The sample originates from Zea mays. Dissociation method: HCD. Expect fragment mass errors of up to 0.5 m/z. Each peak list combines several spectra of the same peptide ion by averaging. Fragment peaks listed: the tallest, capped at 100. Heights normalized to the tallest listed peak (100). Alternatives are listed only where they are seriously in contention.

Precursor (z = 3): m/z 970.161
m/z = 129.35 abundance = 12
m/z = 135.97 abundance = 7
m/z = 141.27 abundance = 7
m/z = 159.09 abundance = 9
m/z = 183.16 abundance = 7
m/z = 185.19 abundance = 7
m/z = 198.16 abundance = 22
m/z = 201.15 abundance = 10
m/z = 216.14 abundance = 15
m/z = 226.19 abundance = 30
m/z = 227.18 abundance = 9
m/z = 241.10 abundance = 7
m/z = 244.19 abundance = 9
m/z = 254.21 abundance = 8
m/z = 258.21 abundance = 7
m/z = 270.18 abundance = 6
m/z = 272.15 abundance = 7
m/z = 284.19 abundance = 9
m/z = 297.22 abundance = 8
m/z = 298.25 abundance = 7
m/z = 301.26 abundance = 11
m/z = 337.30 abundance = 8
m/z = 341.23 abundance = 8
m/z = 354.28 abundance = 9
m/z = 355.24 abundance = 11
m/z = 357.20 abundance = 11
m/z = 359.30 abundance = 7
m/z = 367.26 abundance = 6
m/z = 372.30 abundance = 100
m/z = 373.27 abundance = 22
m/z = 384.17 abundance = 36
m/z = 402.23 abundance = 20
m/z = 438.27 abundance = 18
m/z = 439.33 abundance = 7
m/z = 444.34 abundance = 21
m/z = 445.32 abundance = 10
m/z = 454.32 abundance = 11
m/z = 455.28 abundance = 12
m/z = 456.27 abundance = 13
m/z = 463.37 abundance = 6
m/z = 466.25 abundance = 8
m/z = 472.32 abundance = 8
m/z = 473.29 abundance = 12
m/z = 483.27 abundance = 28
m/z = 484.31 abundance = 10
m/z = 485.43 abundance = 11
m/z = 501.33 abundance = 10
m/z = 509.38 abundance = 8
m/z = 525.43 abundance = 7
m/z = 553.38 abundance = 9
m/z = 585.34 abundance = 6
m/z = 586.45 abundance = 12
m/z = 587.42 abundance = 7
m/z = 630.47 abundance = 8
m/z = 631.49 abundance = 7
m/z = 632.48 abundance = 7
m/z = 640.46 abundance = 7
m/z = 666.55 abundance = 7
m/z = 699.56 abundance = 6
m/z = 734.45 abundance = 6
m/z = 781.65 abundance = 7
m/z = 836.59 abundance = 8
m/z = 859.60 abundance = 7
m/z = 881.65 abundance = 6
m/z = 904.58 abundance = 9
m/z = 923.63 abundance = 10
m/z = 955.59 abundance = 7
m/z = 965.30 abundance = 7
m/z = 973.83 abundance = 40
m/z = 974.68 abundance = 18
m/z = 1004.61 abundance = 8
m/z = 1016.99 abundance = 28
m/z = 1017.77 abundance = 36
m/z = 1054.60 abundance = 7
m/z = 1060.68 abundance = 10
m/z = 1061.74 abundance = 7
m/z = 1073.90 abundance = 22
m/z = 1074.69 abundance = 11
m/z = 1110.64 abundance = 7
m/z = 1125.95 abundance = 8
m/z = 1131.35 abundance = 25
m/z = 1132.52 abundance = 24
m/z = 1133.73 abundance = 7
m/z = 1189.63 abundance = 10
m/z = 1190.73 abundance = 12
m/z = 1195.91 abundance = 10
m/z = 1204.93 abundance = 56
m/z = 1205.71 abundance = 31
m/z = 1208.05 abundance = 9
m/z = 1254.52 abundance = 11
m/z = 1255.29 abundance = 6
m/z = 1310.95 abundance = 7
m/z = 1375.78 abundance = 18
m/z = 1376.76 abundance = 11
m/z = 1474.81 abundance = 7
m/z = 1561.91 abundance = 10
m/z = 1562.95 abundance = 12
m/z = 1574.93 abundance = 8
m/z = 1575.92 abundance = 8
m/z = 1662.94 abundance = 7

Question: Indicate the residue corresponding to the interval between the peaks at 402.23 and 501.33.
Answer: The gap is 99.10, which matches valine (V), residue mass 99.07.

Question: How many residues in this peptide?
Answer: 27 amino acid residues.

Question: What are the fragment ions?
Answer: 372.30 is y3, 485.43 is y4, 586.45 is y5, 699.56 is y6, 836.59 is y7, 923.63 is y8, 1060.68 is y9, 1189.63 is y10, 1375.78 is y12, 1474.81 is y13, 1561.91 is y14, 781.65 is y14^2+, 881.65 is y16^2+, 973.83 is y18^2+, 1016.99 is y19^2+, 1073.90 is y20^2+, 1131.35 is y21^2+, 1204.93 is y22^2+, 1254.52 is y23^2+, 301.26 is b3, 402.23 is b4, 501.33 is b5, 258.21 is y2-NH3, 354.28 is y3-H2O, 355.24 is y3-NH3, 1195.91 is y22-H2O^2+, 284.19 is b3-NH3, 384.17 is b4-H2O, 483.27 is b5-H2O, 630.47 is b6-H2O, 159.09 is a2, 373.27 is y3 iso1, 484.31 is b5-H2O iso1, 1061.74 is y9 iso1, 1376.76 is y12 iso1

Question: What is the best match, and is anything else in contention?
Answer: GENTVFDISPSSLSVSVEHSHLTIPQK
Posterior probability: 98%

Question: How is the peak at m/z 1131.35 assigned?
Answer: The ion observed at m/z 1131.35 is y21^2+. It represents the last 21 residues (DISPSSLSVSVEHSHLTIPQK), charge 2+.